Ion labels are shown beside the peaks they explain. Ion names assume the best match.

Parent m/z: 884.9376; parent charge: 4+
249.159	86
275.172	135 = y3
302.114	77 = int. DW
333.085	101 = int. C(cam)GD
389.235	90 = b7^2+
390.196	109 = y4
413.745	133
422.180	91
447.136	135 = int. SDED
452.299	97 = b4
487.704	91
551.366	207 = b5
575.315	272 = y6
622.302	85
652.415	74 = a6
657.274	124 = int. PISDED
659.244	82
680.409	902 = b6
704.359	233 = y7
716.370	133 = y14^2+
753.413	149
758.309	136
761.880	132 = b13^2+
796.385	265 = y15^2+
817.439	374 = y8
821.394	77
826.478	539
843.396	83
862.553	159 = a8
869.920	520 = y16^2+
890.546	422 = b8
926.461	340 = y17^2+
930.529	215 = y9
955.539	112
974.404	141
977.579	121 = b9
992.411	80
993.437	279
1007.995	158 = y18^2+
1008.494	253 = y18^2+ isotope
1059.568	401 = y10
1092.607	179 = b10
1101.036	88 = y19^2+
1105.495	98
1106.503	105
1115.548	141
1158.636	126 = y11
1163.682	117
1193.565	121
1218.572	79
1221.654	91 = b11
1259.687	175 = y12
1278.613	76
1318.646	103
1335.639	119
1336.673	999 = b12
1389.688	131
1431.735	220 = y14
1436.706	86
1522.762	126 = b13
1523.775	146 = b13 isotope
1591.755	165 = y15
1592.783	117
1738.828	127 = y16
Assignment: RPVVVEPISDEDWYLFC(cam)GDTVEILEGKDAGK
Confidence: near certain
Other possibilities: -
Modifications: carbamidomethylation on C17 | Chemical formula: C158H242N38O52S | Theoretical neutral mass: 3535.7181 Da | Matched intensity: 71% | Bond coverage: 23 of 30 | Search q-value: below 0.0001 | Protein: Large ribosomal subunit protein uL24m (MRPL24, Q96A35) | Residues: 42-72 | Neutral mass: 3535.721 Da

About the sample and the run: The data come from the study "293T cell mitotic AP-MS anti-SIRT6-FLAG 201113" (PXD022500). The specimen is from Homo sapiens. Experimental condition: strain: HEK293T; material: cells; treatment: paclitaxel (mitotic arrest); time: mitosis; medium: DMEM with 10% fetal bovine serum; extract: anti-FLAG immunoprecipitation, in-gel digest. Proteins were digested with trypsin. Instrument: Q Exactive HF (fragmentation by HCD).